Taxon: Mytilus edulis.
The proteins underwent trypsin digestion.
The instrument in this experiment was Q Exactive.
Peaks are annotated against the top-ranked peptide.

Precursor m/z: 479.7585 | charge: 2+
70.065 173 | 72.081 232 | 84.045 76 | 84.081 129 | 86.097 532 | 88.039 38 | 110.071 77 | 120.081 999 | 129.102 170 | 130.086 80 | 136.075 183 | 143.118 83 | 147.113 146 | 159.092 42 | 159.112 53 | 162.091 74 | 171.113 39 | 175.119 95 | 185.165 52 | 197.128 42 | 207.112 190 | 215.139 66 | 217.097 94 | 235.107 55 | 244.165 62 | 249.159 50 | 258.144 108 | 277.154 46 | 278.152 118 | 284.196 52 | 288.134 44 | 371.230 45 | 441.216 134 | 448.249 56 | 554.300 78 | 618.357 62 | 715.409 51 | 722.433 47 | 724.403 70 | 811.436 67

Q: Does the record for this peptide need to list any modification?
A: No.

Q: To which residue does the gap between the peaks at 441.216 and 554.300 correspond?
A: It works out to 113.084, which fits leucine or isoleucine (L/I) (residue mass 113.084).

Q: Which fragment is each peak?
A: immonium V at 72.081, immonium K-NH3 at 84.081, immonium L/I at 86.097, immonium F at 120.081, y1-H2O at 129.102, y1-NH3 at 130.086, immonium Y at 136.075, internal AV-CO at 143.118, y1 at 147.113, internal AV at 171.113, a2 at 207.112, b2-H2O at 217.097, b2 at 235.107, internal IY-CO at 249.159, internal SAV at 258.144, internal IY at 277.154, y2 at 278.152, internal AVI at 284.196, b3-H2O at 288.134, internal SAVI at 371.230, y3 at 441.216, y4 at 554.300, y6 at 724.403, y7 at 811.436

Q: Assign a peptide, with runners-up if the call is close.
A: FSAVIYMK
Match confidence: confident, 99%